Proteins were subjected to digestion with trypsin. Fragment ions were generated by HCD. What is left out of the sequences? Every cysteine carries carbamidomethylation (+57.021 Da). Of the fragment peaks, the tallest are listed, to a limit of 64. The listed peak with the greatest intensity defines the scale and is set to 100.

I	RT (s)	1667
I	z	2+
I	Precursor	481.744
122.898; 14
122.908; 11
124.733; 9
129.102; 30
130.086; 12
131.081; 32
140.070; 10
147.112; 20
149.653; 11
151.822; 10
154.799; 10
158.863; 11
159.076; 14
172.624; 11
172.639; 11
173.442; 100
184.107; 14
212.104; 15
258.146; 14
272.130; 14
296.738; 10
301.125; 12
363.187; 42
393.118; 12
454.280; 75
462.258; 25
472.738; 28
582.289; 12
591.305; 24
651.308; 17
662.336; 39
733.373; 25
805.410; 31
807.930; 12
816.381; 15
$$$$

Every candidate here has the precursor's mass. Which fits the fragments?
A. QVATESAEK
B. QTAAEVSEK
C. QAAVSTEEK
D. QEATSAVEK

Answer: B (QTAAEVSEK).

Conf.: near certain
Fragment ions: 363.187 y(3); 662.336 y(6); 129.102 y(1)-18; 472.738 p-18(2+); 462.258 y(4); 733.373 y(7); 591.305 y(5); 147.112 y(1); 212.104 b(2)-18; 816.381 b(8); 258.146 y(2)-18; 130.086 y(1)-17; 582.289 b(6)-18